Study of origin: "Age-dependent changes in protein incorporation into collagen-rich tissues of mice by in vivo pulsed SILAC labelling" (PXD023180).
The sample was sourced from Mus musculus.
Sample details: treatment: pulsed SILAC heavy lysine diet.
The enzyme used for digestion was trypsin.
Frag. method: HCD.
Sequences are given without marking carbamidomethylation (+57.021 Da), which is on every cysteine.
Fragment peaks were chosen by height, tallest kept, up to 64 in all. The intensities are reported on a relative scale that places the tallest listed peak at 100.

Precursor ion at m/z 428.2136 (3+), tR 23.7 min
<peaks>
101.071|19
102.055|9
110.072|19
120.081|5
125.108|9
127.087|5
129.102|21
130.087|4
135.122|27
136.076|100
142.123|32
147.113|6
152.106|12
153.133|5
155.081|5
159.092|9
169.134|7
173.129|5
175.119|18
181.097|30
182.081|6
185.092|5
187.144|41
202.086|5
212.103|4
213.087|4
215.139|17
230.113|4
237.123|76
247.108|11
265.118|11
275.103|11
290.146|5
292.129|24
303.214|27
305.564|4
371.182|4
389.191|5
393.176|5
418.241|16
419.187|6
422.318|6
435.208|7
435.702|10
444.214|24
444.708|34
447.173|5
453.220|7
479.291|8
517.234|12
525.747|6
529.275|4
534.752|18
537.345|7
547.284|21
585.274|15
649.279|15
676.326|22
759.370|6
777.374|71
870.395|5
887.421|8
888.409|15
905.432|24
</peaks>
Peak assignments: 147.11 is y1 | 303.21 is y2 | 418.24 is y3 | 547.28 is y4 | 676.33 is y5 | 777.37 is y6 | 389.19 is y6²⁺ | 905.43 is y7 | 453.22 is y7²⁺ | 534.75 is y8²⁺ | 585.27 is y9²⁺ | 215.14 is b2 | 129.10 is y1-H2O | 130.09 is y1-NH3 | 529.28 is y4-H2O | 759.37 is y6-H2O | 887.42 is y7-H2O | 888.41 is y7-NH3 | 444.21 is y7-H2O²⁺ | 444.71 is y7-NH3²⁺ | 525.75 is y8-H2O²⁺ | 187.14 is a2 | 212.10 is internal-QT-H2O | 230.11 is internal-QT | 237.12 is internal-TY-CO | 247.11 is internal-TY-H2O | 265.12 is internal-TY | 292.13 is internal-YQ | 393.18 is internal-TYQ | 101.07 is Q immonium | 102.06 is E immonium | 136.08 is Y immonium
First choice: LTYQTEEDRK
Estimated confidence: 0.99
Theoretical neutral mass: 1281.6201 Da | Intensity explained: 68% | Bond coverage: 9 of 9